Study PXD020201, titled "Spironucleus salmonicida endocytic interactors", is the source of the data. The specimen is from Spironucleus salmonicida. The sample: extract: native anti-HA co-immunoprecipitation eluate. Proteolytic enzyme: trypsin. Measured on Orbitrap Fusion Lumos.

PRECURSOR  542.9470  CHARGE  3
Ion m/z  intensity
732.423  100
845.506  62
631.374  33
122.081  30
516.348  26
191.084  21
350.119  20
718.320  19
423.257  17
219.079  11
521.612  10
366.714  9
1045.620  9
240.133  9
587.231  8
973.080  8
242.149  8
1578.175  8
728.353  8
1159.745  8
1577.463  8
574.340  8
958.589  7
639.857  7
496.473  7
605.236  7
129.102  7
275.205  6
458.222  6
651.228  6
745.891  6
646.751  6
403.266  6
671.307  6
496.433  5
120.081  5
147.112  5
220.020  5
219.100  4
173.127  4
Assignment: M(+15.99)AMMTSIITDLQKK
Confidence in the match: 95%
Mods: oxidation on M1; Calculated monoisotopic mass: 1625.8191 Da; Precursor error: +0.1 ppm; Matched intensity: 73%; Bonds covered: 11 of 13; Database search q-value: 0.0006; From protein: Clathrin heavy chain (SS50377_14164, V6LQ88); Residues: 1819-1832; Neutral mass: 1625.819 Da; Order not shown by the fragments: M1-A2, M4-T5
Peaks accounted for: 147.112 y1; 275.205 y2; 403.266 y3; 516.348 y4; 631.374 y5; 732.423 y6; 366.714 y6^2+; 845.506 y7; 423.257 y7^2+; 958.589 y8; 1045.620 y9; 219.079 b2; 350.119 b3; 129.102 y1-H2O; 605.236 b6-CH4SO; 651.228 b6-H2O; 718.320 b7-CH4SO; 191.084 a2; 521.612 precursor-CH4SO^3+; 242.149 int LQ; 458.222 int TDLQ